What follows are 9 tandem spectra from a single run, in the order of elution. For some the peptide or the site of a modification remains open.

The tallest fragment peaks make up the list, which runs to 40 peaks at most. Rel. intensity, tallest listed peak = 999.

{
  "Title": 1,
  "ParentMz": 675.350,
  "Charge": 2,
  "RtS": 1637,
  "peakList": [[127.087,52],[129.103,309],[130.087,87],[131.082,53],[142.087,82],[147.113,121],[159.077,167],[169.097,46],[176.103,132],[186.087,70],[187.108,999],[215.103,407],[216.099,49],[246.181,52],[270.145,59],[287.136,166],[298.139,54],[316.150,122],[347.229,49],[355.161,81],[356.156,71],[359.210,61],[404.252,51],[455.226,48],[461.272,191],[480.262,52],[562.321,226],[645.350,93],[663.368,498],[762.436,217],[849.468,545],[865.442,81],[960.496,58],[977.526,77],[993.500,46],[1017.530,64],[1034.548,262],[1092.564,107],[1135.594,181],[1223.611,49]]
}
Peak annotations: [(147.113, "y1 +K"), (246.181, "y2 +V"), (347.229, "y3 +T"), (404.252, "y4 +G"), (461.272, "y5 +G"), (562.321, "y6 +T"), (663.368, "y7 +T"), (762.436, "y8 +V"), (849.468, "y9 +S"), (977.526, "y10 +Q"), (1034.548, "y11 +G"), (1135.594, "y12 +T"), (215.103, "b2 +DV"), (316.150, "b3 +T"), (129.103, "y1-H2O"), (130.087, "y1-NH3"), (960.496, "y10-NH3"), (480.262, "y10-H2O++"), (1017.530, "y11-NH3"), (298.139, "b3-H2O"), (355.161, "b4-H2O"), (187.108, "a2"), (131.082, "TG-CO internal"), (159.077, "TG internal"), (186.087, "GQ internal"), (216.099, "QS internal"), (287.136, "TGQ internal")]
Hits:
1. DVTGQSVTTGGTVK, probability 99%
Formula: C55H96N16O23
Matched intensity: 85%
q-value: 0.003
Stretches of unproven order: D1-V2

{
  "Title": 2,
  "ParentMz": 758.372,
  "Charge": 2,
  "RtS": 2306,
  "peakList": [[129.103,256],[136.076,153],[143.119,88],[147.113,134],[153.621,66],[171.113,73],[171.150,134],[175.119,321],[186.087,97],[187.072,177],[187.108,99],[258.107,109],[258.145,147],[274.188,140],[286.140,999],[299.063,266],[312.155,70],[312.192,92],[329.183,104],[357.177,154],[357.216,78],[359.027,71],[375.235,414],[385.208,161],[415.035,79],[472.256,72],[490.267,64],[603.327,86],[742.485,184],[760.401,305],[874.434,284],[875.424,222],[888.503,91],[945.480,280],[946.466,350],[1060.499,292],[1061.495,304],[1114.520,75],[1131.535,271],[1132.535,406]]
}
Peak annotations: [(175.119, "y1 +R"), (274.188, "y2 +V"), (375.235, "y3 +T"), (490.267, "y4 +N[Deamidated]"), (760.401, "y7 +GVN"), (874.434, "y8 +N"), (945.480, "y9 +A"), (1060.499, "y10 +D"), (1131.535, "y11 +A"), (187.072, "b2 +AD"), (286.140, "b3 +V"), (385.208, "b4 +V"), (472.256, "y4-H2O"), (1114.520, "y11-NH3"), (258.145, "a3"), (357.216, "a4"), (143.119, "VA-CO internal"), (171.113, "VA internal"), (186.087, "AN internal"), (258.107, "ADA internal"), (357.177, "VADA internal"), (1061.495, "y10 isotope")]
Hits:
1. ADVVADANGVNN[Deamidated]TVR, probability 85%
2. ADVVADAN[Deamidated]GVNNTVR, probability 5%
The site of the modification is ambiguous.
Formula: C61H102N20O25
Matched intensity: 63%
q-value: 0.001
Stretches of unproven order: A1-D2, G9-N11

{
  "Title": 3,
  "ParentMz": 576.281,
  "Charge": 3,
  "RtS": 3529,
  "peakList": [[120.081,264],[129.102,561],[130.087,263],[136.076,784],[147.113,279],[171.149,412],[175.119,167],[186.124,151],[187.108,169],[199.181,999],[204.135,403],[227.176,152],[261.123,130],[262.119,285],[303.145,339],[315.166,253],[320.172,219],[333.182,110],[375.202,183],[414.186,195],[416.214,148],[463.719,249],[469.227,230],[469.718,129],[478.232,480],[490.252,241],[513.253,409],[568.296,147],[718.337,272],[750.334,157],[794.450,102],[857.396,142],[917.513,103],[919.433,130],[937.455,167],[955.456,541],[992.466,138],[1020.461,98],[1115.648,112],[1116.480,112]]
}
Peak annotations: [(147.113, "y1 +K"), (204.135, "y2 +G"), (750.334, "y11++"), (227.176, "b2 +LI"), (129.102, "y1-H2O"), (130.087, "y1-NH3"), (186.124, "y2-H2O"), (187.108, "y2-NH3"), (315.166, "y3-H2O"), (416.214, "y4-CH4SO"), (718.337, "y11-CH4SO++"), (199.181, "a2"), (136.076, "immonium Y")]
Hits:
1. LIYRPYYNYM[Oxidation]EGK via the M+1 peak, probability 85%
Formula: C81H116N18O22S
Matched intensity: 44%
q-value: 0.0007
Stretches of unproven order: Y3-E11

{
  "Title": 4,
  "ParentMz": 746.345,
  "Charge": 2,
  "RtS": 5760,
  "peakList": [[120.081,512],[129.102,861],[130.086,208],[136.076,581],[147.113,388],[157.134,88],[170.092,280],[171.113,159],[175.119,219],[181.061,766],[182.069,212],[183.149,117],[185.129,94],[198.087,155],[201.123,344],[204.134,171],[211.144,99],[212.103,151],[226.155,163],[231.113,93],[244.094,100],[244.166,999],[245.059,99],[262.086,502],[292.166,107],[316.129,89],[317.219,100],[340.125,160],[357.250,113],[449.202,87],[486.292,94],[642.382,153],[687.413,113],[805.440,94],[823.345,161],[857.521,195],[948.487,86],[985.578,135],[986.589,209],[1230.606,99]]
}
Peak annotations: [(175.119, "y1 +R"), (823.345, "y7"), (201.123, "a2")]
Hits:
1. DLDPNLAEMAMDR via the M+1 peak, probability 35%

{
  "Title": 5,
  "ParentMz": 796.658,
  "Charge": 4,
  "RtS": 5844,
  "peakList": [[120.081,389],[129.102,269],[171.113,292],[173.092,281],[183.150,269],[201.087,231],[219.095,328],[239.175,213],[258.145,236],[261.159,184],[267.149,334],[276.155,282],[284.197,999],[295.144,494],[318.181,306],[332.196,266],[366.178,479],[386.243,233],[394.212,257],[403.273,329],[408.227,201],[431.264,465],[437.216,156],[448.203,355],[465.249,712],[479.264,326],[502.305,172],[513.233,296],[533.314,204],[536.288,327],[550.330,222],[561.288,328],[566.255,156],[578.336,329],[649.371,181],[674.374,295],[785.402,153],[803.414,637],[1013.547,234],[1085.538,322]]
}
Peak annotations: [(276.155, "y2 +EK"), (448.203, "y4 +GD"), (561.288, "y5 +L"), (674.374, "y6 +I"), (803.414, "y7 +E"), (1013.547, "y9 +PI"), (201.087, "b2 +AE"), (566.255, "b5 +EVH"), (1085.538, "b19++"), (129.102, "y1-H2O"), (258.145, "y2-H2O"), (785.402, "y7-H2O"), (173.092, "a2"), (284.197, "ILG internal"), (366.178, "EVH internal"), (120.081, "immonium F")]
Hits:
1. AEEVHHAKEEGVQFHLLTNPIEILGDEK via the M+1 peak, probability 90%
Formula: C141H220N38O46
Matched intensity: 44%
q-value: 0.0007
Stretches of unproven order: A1-E2, E3-H5, H6-N19, P20-I21, G25-D26, E27-K28

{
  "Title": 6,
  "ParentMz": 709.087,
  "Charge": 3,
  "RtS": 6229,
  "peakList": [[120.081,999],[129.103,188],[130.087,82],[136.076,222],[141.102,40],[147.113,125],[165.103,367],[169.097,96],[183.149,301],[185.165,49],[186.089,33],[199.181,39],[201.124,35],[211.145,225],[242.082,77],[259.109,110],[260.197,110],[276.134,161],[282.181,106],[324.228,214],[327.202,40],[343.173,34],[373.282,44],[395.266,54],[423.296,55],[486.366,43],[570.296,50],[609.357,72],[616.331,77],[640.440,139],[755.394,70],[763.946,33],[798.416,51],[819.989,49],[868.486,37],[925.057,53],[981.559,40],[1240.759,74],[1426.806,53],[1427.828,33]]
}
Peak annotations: [(147.113, "y1 +K"), (260.197, "y2 +L"), (373.282, "y3 +I"), (486.366, "y4 +L"), (1240.759, "y11"), (1426.806, "y13 +GE"), (819.989, "y15++ +LV"), (925.057, "y17++ +PI"), (276.134, "b2 +FQ"), (129.103, "y1-H2O"), (130.087, "y1-NH3"), (259.109, "b2-NH3"), (183.149, "PI-CO internal"), (211.145, "PI internal"), (324.228, "PIL internal"), (327.202, "PTK internal"), (423.296, "PILV internal"), (609.357, "PILVGE internal"), (120.081, "immonium F")]
Hits:
1. FQPILVGEPTKEEAVLILK via the M+1 peak, probability 99%
Formula: C100H166N22O28
Matched intensity: 64%
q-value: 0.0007
Stretches of unproven order: F1-Q2, P3-I4, L5-V6, G7-E8, P9-V15

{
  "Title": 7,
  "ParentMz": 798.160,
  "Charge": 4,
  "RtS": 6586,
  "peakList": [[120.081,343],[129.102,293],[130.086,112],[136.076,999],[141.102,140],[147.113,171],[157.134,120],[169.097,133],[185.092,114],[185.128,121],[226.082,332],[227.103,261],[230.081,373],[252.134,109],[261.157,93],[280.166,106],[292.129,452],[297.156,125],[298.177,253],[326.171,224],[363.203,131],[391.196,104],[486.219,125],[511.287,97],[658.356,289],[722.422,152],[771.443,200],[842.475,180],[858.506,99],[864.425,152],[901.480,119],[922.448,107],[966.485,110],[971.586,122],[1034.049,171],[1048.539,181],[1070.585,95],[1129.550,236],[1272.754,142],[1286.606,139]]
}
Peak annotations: [(147.113, "y1 +K"), (722.422, "y6"), (966.485, "y8 +ED"), (1129.550, "y9 +Y"), (864.425, "y15++"), (292.129, "b3 +AGY"), (391.196, "b4 +V"), (901.480, "b9"), (1048.539, "b10 +F"), (129.102, "y1-H2O"), (130.086, "y1-NH3"), (363.203, "a4"), (141.102, "PA-CO internal"), (157.134, "IA-CO internal"), (169.097, "PA internal"), (185.128, "IA internal"), (261.157, "IF internal"), (326.171, "LDP internal"), (486.219, "PASTE internal"), (511.287, "PGKDI internal"), (658.356, "PGKDIF internal"), (120.081, "immonium F"), (136.076, "immonium Y")]
Hits:
1. AGYVPGKDIFIALDPASTEIYEDGKYNLK via the M+2 peak, probability 90%
Formula: C147H223N33O46
Matched intensity: 63%
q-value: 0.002
Stretches of unproven order: A1-Y3, P5-I9, I11-D14, P15-I20, E22-D23, G24-L28

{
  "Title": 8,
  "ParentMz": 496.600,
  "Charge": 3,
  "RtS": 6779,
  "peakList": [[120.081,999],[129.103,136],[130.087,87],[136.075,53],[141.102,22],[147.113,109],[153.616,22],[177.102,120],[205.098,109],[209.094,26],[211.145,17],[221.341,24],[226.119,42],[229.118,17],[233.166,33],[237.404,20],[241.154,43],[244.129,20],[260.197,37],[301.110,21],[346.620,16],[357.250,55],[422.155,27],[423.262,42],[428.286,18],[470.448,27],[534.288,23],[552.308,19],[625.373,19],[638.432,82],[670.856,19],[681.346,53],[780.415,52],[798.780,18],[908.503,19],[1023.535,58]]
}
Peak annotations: [(147.113, "y1 +K"), (260.197, "y2 +L"), (423.262, "y3 +Y"), (552.308, "y4 +E"), (681.346, "y5 +E"), (780.415, "y6 +V"), (908.503, "y7 +K"), (1023.535, "y8 +N[Deamidated]"), (670.856, "y11++ +GFL"), (205.098, "b2 +FG"), (129.103, "y1-H2O"), (130.087, "y1-NH3"), (534.288, "y4-H2O"), (177.102, "a2"), (229.118, "LN[Deamidated] internal"), (244.129, "N[Deamidated]K internal"), (422.155, "EEY internal"), (120.081, "immonium F"), (136.075, "immonium Y")]
Hits:
1. FGFLN[Deamidated]KVEEYLK, probability 90%
Formula: C72H106N14O20
Matched intensity: 80%
Stretches of unproven order: F3-L4

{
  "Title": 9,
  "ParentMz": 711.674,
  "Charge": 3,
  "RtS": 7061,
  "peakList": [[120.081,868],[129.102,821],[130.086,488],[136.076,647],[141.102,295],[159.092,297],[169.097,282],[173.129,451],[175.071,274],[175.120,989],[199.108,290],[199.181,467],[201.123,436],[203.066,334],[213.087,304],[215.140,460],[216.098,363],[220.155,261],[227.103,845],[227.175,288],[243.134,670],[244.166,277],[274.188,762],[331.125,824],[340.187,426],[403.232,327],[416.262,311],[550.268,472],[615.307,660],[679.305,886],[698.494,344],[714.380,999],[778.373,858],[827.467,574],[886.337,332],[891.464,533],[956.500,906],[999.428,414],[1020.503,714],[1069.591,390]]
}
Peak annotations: [(175.120, "y1 +R"), (274.188, "y2 +V"), (403.232, "y3 +E"), (550.268, "y4 +M[Oxidation]"), (679.305, "y5 +E"), (778.373, "y6 +V"), (891.464, "y7 +L"), (1020.503, "y8 +E"), (203.066, "b2 +SD"), (331.125, "b3 +Q"), (886.337, "b8"), (999.428, "b9 +L"), (615.307, "y5-CH4SO"), (714.380, "y6-CH4SO"), (827.467, "y7-CH4SO"), (956.500, "y8-CH4SO"), (1069.591, "y9-CH4SO"), (175.071, "a2"), (340.187, "PEL internal")]
Hits:
1. SDQVDDPELIELVEM[Oxidation]EVR via the M+1 peak, probability 99%
Formula: C89H146N22O36S
Matched intensity: 55%
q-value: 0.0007
Stretches of unproven order: S1-D2, V4-E8

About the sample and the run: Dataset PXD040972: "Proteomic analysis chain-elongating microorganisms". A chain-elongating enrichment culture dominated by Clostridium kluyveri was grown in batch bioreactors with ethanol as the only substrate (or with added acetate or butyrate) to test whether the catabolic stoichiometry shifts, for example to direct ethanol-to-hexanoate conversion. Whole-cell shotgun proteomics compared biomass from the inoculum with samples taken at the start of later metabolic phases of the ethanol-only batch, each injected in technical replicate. The sample: organism: Clostridium kluyveri-dominated enrichment culture; material: cell pellet; medium: mineral medium. For digestion, trypsin was used. Note that the data were acquired on Q Exactive with HCD fragmentation.